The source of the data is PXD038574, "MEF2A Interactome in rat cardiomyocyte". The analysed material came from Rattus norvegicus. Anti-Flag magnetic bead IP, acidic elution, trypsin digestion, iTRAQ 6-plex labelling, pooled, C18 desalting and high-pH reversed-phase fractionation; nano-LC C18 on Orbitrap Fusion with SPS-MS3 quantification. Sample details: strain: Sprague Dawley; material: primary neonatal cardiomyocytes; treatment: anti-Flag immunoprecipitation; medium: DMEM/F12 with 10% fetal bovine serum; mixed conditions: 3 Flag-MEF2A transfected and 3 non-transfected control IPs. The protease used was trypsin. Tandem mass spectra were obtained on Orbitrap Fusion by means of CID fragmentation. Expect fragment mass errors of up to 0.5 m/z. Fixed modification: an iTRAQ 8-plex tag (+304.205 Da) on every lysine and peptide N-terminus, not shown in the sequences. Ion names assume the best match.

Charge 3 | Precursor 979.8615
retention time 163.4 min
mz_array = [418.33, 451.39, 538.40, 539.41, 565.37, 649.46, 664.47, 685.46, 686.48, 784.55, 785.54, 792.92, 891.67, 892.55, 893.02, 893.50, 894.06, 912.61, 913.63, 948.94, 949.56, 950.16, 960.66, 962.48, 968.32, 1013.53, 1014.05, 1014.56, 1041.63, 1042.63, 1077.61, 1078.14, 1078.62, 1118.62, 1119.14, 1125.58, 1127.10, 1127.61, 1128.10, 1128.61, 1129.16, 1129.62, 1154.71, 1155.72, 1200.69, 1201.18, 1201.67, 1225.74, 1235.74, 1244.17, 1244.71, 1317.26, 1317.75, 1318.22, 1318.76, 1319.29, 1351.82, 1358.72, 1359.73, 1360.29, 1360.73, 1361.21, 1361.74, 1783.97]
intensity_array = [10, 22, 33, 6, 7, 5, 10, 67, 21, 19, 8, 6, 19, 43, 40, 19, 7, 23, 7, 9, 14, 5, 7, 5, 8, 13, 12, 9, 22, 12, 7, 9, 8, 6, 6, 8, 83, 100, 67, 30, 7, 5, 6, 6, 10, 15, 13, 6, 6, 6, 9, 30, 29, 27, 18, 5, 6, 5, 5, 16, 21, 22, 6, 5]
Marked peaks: y1 +K at 451.39 | y2 +S at 538.40 | y3 +F at 685.46 | y4 +V at 784.55 | y5 +Q at 912.61 | y6 +E at 1041.63 | y7 +L at 1154.71 | y8 +A at 1225.74 | b1 +L at 418.33 | b2 +F at 565.37 | b3 +V at 664.47 | b6 +GGL at 891.67 | b8 +SF at 1125.58 | b12++ at 792.92 | b14 +QA at 1783.97 | b14++ at 892.55 | b15++ +L at 948.94 | b16++ +E at 1013.53 | b17++ +Q at 1077.61 | b18++ +V at 1127.10 | b19++ +F at 1200.69 | b20++ +S at 1244.17 | b7-H2O at 960.66 | y2 M+1 at 539.41 | y3 M+1 at 686.48 | y4 M+1 at 785.54 | y5 M+1 at 913.63 | y6 M+1 at 1042.63
Matches:
1) LFVGGLSFDTNEQALEQVFSK [near certain]
Chemical formula: C120[13C]14H209N31[15N]2O40
Matched intensity: 45%
Cleavages seen: 14 of 20
Precursor neutral mass: 2936.563 Da
Order taken from the database: G4-L6, S7-F8, D9-E12